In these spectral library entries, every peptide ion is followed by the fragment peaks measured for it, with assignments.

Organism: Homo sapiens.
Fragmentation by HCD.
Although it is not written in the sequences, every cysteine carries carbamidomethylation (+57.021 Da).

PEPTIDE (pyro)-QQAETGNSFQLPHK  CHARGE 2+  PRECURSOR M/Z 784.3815
110.072  3 immonium H
129.066  5
129.103  5 y1-18
130.087  5 y1-17
147.114  12 y1
166.062  4
201.088  29 internal AE
212.103  5 a2
213.089  5
228.098  4
235.120  32 internal PH
240.099  35 b2
245.131  4
253.130  4
266.162  8 y2-18
283.142  6 a3
284.125  10 internal AET-18
284.172  18 y2
294.109  4 b3-17
294.185  6
302.135  8 internal AET
311.136  51 b3
331.144  4
351.204  11
360.152  4 internal TGNS
363.214  15 y3-18
381.226  100 y3
412.185  4 a4
423.152  4 b4-17
440.178  19 b4
452.252  11
494.311  23 y4
505.205  4
523.216  10 b5-18
539.285  18
541.227  18 b5
556.284  4 y10-17^2
564.795  9 y10^2
580.239  7 b6-18
604.359  4
605.338  6 y5-17
611.299  20
622.370  9 y5
647.322  4
694.284  4 b7-18
712.293  4 b7
748.372  4
765.405  5
766.868  4
769.438  17 y6
775.374  6 prec-18^2
781.316  7 b8-18
799.324  14 b8
856.470  23 y7
953.485  4 y8-17
970.513  14 y8
993.473  4
1009.517  4 y9-18
1010.514  9 y9-17
1027.536  43 y9
1111.562  7 y10-17
1128.583  35 y10
1187.539  5 b11
1257.622  4 y11
Certainty: high, 99%

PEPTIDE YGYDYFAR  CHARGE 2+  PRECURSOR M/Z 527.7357
101.006  2
101.071  2
102.055  7
110.072  15
112.087  2 immonium R-17
116.071  2
119.049  7
120.081  25 immonium F
129.102  11
130.050  2
130.065  5
130.086  6
136.065  3
136.076  100 immonium Y
143.117  2
147.113  9
148.061  2
148.076  3
157.134  3
158.092  3 y1-17
159.092  2
169.098  2
171.149  7
173.129  7
175.086  2
175.119  20 y1
181.097  2
183.149  2
185.092  2
185.165  2
186.124  2
187.107  2
187.145  2
193.097  9 a2
197.129  5
199.108  2
199.143  2
199.180  3
201.123  6
215.139  3
221.092  8 b2
223.107  2
246.157  2 y2
247.142  2
249.161  2
251.102  3 internal YD-28
272.171  5
279.098  3 internal YD
285.135  2
310.177  2
336.121  2 internal GYD
393.223  8 y3
519.237  2
556.287  16 y4
596.277  2
612.341  2
629.287  2
654.290  2 y5-17
669.838  2
671.313  19 y5
805.436  2
834.379  16 y6
855.438  7
891.399  34 y7
Certainty: high, 99%

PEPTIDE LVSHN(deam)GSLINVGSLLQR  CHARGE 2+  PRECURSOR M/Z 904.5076
129.102  59
136.076  10
147.113  12
175.119  32 y1
185.165  26 a2
197.103  9 internal SH-28
213.159  12 b2
225.098  42 internal SH
242.187  12
253.093  43 internal HN(deam)
258.144  10 internal GSL
303.177  9 y2
327.165  11
335.697  10
340.124  33 internal SHN(deam)
398.204  9
409.256  14 a4
416.260  23 y3
437.248  9 b4
464.250  10
552.279  39 b5
577.817  8
597.301  13
605.830  12
609.299  9 b6
668.334  14 a7
670.390  68
673.396  81 y6
696.334  14 b7
733.403  11
754.912  79 y14^2
772.451  32
779.397  9
781.409  10
784.380  10
791.392  10 b8-18
792.409  12
798.424  91 y15^2
798.747  29
799.078  21
809.413  24 b8
847.965  11 y16^2
866.507  13
869.465  40
886.503  92 y8
888.528  22
895.495  29 prec-18^2
896.003  39 prec-17^2
896.483  13
897.468  8
922.497  23 b9
923.466  14
999.601  62 y9
1022.536  9
1036.548  10 b10
1037.539  10
1091.583  20
1112.683  29 y10
1135.600  10 b11
1199.703  10 y11
1256.735  100 y12
1371.763  75 y13
1372.762  76 y13+i
1596.814  12
Certainty: high, 99%

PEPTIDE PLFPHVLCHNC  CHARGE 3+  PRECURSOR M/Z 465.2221
109.076  7
110.060  10
110.072  71 immonium H
120.081  17 immonium F
133.043  12 immonium C(cam)
133.061  5
162.022  3
166.061  5
167.056  15
179.049  18 y1
183.149  51 a2
185.167  3
207.124  9 internal PH-28
209.140  3 internal HV-28
211.144  22 b2
223.063  5
225.044  3
233.164  14
235.119  26 internal PH
237.135  8 internal HV
252.110  5 internal HN
276.065  8 y2-17
282.668  15
293.091  15 y2
296.666  26 b5^2
298.098  5 internal CH
334.186  6 internal PHV
343.015  6
358.212  9 b3
358.529  3
359.029  16
360.028  27
361.026  100
363.024  9
381.180  7
381.676  3
390.182  5
411.181  3 internal LCH
411.877  3
413.124  3 y3-17
429.704  7
430.150  19 y3
431.087  48
432.087  50
433.084  9
438.712  3
447.120  6
448.117  8
455.268  11 b4
470.199  23 y7^2
496.213  3
518.727  29 y8^2
537.291  3
564.331  8 a5
590.184  11 y4
592.324  8 b5
592.761  3
624.294  3
703.263  21 y5
802.334  13 y6
803.327  6
939.392  6 y7
964.500  5 b8
1036.432  8
Certainty: high, 99%